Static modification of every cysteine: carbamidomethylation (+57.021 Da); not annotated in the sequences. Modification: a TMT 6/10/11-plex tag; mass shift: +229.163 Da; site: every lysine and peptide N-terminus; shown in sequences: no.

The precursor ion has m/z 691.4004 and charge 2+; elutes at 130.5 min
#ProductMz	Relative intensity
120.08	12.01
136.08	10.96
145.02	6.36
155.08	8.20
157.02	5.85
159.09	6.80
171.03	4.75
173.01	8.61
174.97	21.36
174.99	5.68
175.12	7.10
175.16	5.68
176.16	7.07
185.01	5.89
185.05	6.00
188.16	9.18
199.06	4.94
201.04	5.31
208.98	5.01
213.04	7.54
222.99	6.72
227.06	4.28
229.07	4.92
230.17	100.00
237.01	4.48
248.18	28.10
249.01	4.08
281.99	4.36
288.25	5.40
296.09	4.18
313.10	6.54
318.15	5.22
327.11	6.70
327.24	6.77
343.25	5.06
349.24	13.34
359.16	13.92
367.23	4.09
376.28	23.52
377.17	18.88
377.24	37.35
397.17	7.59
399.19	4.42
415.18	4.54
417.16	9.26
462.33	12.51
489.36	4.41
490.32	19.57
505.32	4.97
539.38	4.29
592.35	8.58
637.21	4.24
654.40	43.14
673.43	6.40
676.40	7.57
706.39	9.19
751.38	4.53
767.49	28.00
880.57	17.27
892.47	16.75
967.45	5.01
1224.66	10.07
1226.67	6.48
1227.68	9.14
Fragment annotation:
| m/z | ion |
|---|---|
| 376.28 | y1+ +K |
| 505.32 | y2+ +E |
| 592.35 | y3+ +S |
| 706.39 | y4+ +N |
| 892.47 | y5+ +W |
| 377.24 | b1+ +F |
| 490.32 | b2+ +I |
| 676.40 | b3+ +W |
| 349.24 | a1+ |
| 462.33 | a2+ |
| 120.08 | immonium F |
| 159.09 | immonium W |
| 230.17 | whole tag |
Peptide call: FIWNSEK
Confidence: 0.99
Runners-up: none
Modified residues: only the fixed ones
Formula: C60[13C]8H102N12[15N]2O16
Calculated mass: 1380.7807 Da
Error: +4.0 ppm
Explained intensity: 38%
Bonds covered: 6 of 6
Source protein: Sodium/potassium-transporting ATPase subunit beta-1 (Atp1b1, P14094)
Protein positions: 15-21
Protein's organism: Mus musculus
Residues whose order the peaks leave open: none

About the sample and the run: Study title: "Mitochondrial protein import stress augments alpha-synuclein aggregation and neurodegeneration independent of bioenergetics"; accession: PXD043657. The biological material was derived from Mus musculus. The sample: material: spinal cord, Triton X-100 insoluble fraction; extract: 0.5% Triton X-100 insoluble fraction. Proteins were subjected to digestion with trypsin. Analysis was carried out on Orbitrap Fusion Lumos.